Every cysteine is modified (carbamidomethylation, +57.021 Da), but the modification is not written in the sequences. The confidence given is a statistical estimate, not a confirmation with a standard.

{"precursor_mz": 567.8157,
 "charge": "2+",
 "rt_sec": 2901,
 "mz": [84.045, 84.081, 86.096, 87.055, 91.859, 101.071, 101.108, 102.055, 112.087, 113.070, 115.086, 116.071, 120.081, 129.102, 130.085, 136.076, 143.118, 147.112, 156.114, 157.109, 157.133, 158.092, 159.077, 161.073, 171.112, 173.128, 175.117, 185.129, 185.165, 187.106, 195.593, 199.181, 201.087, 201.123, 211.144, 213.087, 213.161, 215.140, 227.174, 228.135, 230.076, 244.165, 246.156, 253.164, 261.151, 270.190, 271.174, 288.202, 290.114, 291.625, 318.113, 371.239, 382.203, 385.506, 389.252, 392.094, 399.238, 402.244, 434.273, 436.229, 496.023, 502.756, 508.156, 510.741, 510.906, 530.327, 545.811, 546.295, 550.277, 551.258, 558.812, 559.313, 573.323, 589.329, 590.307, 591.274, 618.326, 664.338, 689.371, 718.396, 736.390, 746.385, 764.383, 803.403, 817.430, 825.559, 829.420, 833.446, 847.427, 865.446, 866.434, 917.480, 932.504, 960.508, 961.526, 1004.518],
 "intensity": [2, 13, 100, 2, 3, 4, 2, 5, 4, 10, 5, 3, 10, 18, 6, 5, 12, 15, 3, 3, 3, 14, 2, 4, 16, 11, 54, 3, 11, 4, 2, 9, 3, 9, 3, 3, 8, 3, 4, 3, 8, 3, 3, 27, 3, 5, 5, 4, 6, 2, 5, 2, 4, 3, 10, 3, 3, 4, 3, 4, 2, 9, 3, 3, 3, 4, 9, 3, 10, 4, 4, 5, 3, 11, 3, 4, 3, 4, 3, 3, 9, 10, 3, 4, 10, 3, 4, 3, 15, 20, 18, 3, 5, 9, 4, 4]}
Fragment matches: 175.117 y1 +R | 288.202 y2 +L | 389.252 y3 +T | 589.329 y5 +AE | 736.390 y6 +F | 865.446 y7 +E | 270.190 b2 +LR | 399.238 b3 +E | 546.295 b4 +F | 746.385 b6 +AE | 847.427 b7 +T | 960.508 b8 +L | 157.109 y1-H2O | 158.092 y1-NH3 | 271.174 y2-NH3 | 718.396 y6-H2O | 1004.518 y8-NH3 | 502.756 y8-NH3 2+ | 253.164 b2-NH3 | 382.203 b3-NH3 | 829.420 b7-H2O | 371.239 a3 | 558.812 p-H2O 2+ | 559.313 p-NH3 2+ | 201.087 int. AE | 215.140 int. TL | 84.045 Imm-E-H2O | 86.096 Imm-L/I | 102.055 Imm-E | 112.087 Imm-R-NH3 | 120.081 Imm-F
Best hit: LREFAETLR (confidence 0.99)
Formula: C50H83N15O15; Mass error: -2.2 ppm; Explained intensity: 51%; Cleavages seen: 6 of 8; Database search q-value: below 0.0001; Protein match: Cysteine proteinase 1, mitochondrial (LAP3, Q01532); Protein positions: 213-221; Organism: Saccharomyces cerevisiae; Order taken from the database: L1-R2, A5-E6

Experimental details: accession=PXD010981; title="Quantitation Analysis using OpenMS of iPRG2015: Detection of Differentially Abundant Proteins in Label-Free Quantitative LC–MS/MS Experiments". The sample was obtained from Saccharomyces cerevisiae. Sample conditions: strain: S288c (ATCC 204508); material: tryptic digest of whole cells with spiked-in protein digests; spike-in mixture: sample 1. Digestion was done with trypsin. Precursors were fragmented using HCD; instrument: Q Exactive.